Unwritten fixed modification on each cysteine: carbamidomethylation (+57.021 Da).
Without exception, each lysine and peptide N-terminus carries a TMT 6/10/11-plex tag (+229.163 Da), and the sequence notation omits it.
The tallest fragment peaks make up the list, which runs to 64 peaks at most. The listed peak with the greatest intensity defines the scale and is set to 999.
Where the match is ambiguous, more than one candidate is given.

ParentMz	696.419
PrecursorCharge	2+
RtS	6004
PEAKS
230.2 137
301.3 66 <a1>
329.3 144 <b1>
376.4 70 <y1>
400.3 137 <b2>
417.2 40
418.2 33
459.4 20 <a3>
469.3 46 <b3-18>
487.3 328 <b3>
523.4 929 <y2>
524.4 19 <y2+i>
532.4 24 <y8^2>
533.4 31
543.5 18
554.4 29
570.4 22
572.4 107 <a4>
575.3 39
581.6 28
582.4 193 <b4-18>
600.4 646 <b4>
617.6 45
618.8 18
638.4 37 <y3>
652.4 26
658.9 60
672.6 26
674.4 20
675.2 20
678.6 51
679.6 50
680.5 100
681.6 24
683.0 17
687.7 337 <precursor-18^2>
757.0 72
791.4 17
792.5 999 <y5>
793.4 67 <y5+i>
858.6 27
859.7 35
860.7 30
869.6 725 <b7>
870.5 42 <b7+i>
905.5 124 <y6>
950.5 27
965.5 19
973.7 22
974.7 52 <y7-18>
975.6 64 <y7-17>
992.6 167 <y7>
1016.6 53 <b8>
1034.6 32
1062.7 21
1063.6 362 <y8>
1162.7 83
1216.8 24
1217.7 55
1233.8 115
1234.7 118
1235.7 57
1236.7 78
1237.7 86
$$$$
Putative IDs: {"VASLPGDFK": "confident"}
Matched intensity: 77% | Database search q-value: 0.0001 | From protein: Retinoic acid-induced protein 1 (RAI1, Q7Z5J4) | Residues: 803-811 | Residues whose order the peaks leave open: P5-G6

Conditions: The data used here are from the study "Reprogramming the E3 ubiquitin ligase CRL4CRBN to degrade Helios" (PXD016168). This one is from Homo sapiens. Urea lysis, reduction/alkylation, methanol/chloroform precipitation, LysC/trypsin digestion, TMT 11-plex labelling, high-pH reversed-phase fractionation into 24 pooled fractions; nanoLC 190 min gradient on Orbitrap Fusion Lumos. Sample conditions: run type: fraction series; strain: Jurkat; material: cells; health: T-cell acute lymphoblastic leukemia cell line; time: 4 hours; tmt channels: vehicle (DMSO) x3, ALV1 1 µM, ALV2 1 µM; fraction: 11. Cleaved with trypsin. The measurements used Orbitrap Fusion Lumos as the mass spectrometer and CID for fragmentation. The fragment scans are low resolution (about ±0.5 m/z).